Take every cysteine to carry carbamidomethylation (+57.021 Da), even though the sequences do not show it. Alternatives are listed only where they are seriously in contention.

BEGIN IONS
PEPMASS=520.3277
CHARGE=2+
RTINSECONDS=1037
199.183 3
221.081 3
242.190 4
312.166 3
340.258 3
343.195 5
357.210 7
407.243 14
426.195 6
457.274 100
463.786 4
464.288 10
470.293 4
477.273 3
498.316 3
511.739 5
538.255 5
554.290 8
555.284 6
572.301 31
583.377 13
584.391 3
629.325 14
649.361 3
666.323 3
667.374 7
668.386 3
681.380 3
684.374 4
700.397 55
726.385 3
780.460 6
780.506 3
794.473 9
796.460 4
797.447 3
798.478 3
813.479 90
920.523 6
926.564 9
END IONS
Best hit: IILKDPNVK (very high)
Mods: none
Formula: C48H86N12O13
Explained intensity: 77%
Bond coverage: 6 of 8
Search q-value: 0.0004
Measured neutral mass: 1038.641 Da
Fragment ions: 457.274 -> y4, 572.301 -> y5, 700.397 -> y6, 813.479 -> y7, 407.243 -> y7^2+, 926.564 -> y8, 463.786 -> y8^2+, 340.258 -> b3, 583.377 -> b5, 794.473 -> b7, 343.195 -> y3-17, 554.290 -> y5-18, 796.460 -> y7-17, 357.210 -> internal LKD, 426.195 -> internal DPNV, 470.293 -> internal ILKD

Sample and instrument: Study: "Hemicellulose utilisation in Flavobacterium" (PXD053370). The sample comes from Flavobacterium sp. F52. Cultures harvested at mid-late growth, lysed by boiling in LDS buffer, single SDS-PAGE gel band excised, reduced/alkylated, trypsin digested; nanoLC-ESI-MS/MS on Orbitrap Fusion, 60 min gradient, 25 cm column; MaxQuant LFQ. Experimental condition: strain: DSM2064 (UW101); material: whole cells; medium: minimal A medium with glucose. The digesting enzyme was trypsin. The data come from Orbitrap Fusion.